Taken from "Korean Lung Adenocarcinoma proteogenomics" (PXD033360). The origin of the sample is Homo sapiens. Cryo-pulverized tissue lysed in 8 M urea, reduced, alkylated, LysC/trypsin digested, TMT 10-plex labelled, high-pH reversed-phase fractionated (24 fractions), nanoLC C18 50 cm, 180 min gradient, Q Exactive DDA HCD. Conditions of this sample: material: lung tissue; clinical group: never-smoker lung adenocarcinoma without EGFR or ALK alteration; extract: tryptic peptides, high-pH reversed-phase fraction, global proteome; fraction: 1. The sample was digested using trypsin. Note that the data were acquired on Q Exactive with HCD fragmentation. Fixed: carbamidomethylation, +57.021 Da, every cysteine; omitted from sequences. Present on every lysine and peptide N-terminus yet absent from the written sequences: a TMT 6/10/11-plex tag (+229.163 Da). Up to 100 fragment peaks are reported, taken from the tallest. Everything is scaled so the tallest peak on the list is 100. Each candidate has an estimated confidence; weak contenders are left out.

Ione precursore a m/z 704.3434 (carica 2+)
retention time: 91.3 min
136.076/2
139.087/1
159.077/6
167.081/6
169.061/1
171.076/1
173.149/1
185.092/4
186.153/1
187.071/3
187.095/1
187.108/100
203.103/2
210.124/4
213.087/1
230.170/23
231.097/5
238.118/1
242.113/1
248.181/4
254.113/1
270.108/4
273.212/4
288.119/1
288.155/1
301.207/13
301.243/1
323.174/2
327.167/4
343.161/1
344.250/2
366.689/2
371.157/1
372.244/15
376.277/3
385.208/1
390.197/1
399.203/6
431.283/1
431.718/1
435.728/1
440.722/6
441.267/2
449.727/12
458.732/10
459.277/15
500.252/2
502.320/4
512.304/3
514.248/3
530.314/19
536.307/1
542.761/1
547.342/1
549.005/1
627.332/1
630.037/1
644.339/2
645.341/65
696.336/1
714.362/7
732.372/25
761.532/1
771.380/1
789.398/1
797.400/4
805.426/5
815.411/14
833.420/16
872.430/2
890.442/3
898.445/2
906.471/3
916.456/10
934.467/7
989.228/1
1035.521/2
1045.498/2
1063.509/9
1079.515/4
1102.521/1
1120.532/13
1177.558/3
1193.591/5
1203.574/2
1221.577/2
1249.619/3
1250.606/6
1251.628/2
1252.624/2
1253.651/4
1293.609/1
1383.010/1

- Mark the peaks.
  159.08 [internal AS], 185.09 [internal TT-H2O], 187.07 [internal AD], 187.11 [y2], 203.10 [internal TT], 213.09 [internal TE-H2O], 230.17 [whole tag], 231.10 [internal TE], 270.11 [internal TEG-H2O], 273.21 [a1], 288.12 [internal TEG], 288.16 [y3], 301.21 [b1], 327.17 [y4-H2O], 344.25 [a2], 372.24 [b2], 431.28 [a3], 441.27 [b3-H2O], 459.28 [b3], 502.32 [a4], 512.30 [b4-H2O], 530.31 [b4], 627.33 [b5-H2O], 645.34 [b5], 714.36 [b6-H2O], 732.37 [b6], 805.43 [a7], 815.41 [b7-H2O], 833.42 [b7], 906.47 [a8], 916.46 [b8-H2O], 934.47 [b8], 1035.52 [a9], 1045.50 [b9-H2O], 1063.51 [b9], 1102.52 [b10-H2O], 1120.53 [b10], 1193.59 [a11], 1203.57 [b11-H2O], 1221.58 [b11]

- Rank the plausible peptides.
  AASADSTTEGTPA
Probability correct: 99%

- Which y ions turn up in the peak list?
  y2 and y3.

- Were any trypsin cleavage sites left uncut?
  Zero missed sites.

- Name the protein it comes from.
  Core histone macro-H2A.1 (MACROH2A1, O75367), residues 168 to 180.

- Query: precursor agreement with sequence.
  Theoretical m/z = 704.3437, thus error = -0.4 ppm.